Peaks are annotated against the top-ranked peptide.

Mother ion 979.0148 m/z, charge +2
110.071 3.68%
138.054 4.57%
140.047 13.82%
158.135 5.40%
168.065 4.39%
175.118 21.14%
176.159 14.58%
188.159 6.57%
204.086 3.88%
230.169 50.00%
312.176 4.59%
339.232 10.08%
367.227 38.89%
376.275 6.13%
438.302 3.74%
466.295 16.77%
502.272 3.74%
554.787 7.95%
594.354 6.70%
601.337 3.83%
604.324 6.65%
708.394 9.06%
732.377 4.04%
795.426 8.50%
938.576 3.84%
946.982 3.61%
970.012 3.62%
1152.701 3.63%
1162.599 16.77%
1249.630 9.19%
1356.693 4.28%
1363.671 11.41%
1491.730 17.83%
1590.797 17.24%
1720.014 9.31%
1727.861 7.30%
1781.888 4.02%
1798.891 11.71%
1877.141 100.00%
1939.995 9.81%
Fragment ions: 175.118: y1 +R; 502.272: y4 +QAQ; 601.337: y5 +V; 732.377: y6 +M; 1162.599: y10; 1249.630: y11 +S; 1363.671: y12 +N; 1491.730: y13 +Q; 1590.797: y14 +V; 367.227: b1 +(+229.16)-H; 466.295: b2 +V; 594.354: b3 +Q; 708.394: b4 +N; 795.426: b5 +S; 1356.693: b10; 554.787: b8-H2O++; 604.324: b9-H2O++; 339.232: a1; 438.302: a2; 970.012: prec-H2O++; 110.071: H immonium; 230.169: whole tag
Possible sequences:
1) (+229.16)-HVQNSPFSVMVQAQR (0.99)
Modified residues: a TMT 6/10/11-plex tag on the N-terminus
Formula: C82[13C]4H138N25[15N]O24S
Error: -2.7 ppm
Matched intensity: 56%
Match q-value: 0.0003
Source protein: Calponin-homology (CH) domain-containing protein (NEMVEDRAFT_v1g239614, A7RNL3)
Position in protein: 2231-2245
Taxon: Nematostella vectensis
Neutral mass: 1956.015 Da
Order not fixed by the main ion series: P6-V9, Q12-Q14

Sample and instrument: The sample under study is from Nematostella vectensis. The sample: material: decellularized mesoglea (extracellular matrix). Proteins were proteolysed with trypsin. The peptides were measured on Q Exactive.